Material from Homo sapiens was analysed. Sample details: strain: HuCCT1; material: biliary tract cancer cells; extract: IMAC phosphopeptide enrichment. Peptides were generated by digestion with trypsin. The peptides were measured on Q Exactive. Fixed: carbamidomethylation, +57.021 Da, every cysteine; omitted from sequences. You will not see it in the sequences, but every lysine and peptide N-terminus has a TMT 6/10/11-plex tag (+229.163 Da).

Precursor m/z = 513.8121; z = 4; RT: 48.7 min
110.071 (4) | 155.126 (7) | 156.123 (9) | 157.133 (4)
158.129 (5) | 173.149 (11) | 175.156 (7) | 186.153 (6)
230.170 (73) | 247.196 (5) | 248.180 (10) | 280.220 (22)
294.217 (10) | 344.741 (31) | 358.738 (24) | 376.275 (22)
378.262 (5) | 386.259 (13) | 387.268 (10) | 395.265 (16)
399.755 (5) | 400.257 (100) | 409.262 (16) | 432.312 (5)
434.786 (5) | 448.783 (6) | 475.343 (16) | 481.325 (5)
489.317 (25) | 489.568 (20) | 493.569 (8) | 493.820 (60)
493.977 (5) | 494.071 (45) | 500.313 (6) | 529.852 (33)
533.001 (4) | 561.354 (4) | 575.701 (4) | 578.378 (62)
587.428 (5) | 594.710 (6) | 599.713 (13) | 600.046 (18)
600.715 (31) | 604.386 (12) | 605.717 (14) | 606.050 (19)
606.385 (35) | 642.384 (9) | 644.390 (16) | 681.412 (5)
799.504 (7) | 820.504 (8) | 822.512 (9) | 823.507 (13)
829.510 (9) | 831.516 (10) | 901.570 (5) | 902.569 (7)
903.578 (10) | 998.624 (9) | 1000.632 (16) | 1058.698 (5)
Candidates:
1. KET[Phospho]PPKEVK (99%)
Modified residues: phosphorylation on T3; Calculated monoisotopic mass: 2051.2203 Da; Error: -0.5 ppm; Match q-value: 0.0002; Order not fixed by the main ion series: none
What each peak is:
230.170  whole tag
294.217  b1^2
358.738  b2^2
376.275  y1
400.257  b3-H3PO4^2
448.783  b4-H3PO4^2
475.343  y2
481.325  y4^2
489.317  p-H3PO4^4
489.568  p-H3PO4^4 13C
529.852  y5^2
578.378  y6^2
587.428  b1
604.386  y3
681.412  int(PPKE)
799.504  b3-H3PO4
1058.698  y5